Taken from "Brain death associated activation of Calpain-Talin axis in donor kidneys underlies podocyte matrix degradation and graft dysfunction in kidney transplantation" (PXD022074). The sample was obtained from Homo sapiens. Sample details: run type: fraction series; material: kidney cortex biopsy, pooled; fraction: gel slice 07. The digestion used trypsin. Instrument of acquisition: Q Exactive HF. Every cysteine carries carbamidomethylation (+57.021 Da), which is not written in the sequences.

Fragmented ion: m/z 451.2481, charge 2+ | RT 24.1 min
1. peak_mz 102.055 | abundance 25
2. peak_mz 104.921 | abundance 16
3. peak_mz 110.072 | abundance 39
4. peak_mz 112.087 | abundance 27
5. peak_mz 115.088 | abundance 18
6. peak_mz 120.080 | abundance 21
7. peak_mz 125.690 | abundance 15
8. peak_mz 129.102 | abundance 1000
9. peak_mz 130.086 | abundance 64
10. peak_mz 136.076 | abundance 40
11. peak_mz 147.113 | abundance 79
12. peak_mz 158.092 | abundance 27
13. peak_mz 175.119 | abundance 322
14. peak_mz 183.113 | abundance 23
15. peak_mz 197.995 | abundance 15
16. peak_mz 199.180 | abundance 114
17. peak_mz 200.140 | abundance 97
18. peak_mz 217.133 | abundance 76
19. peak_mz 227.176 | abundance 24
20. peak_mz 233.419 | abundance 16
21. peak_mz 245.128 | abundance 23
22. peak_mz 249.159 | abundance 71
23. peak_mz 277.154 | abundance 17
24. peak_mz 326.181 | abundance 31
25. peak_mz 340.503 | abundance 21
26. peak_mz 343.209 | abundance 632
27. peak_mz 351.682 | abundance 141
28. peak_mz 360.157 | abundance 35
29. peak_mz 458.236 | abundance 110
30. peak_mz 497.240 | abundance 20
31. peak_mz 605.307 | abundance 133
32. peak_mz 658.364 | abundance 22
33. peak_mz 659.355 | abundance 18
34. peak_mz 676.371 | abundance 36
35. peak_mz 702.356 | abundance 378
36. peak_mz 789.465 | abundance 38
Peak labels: y1 +R = 175.119, y3 +PA = 343.209, y4 +D = 458.236, y5 +F = 605.307, y6 +P = 702.356, y6^2 = 351.682, b2 +AK = 200.140, y1-NH3 = 158.092, y3-NH3 = 326.181, b2-NH3 = 183.113, internal-PF-CO = 217.133, internal-PF = 245.128, internal-PFD = 360.157, imm. R-NH3 = 112.087, imm. F = 120.080
Top candidate: AKPFDPAR, probability 0.99
Modifications: none
Chemical formula: C41H64N12O11
Theoretical neutral mass: 900.4818 Da
Precursor error: -0.1 ppm
Share of listed intensity explained: 55%
Backbone bonds with an ion: 5 of 7
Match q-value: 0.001
Protein: Breast cancer anti-estrogen resistance protein 1 (BCAR1, P56945)
Location: 336-343
Species: Homo sapiens
Measured neutral mass: 900.482 Da
Stretches of unproven order: A1-K2, P6-A7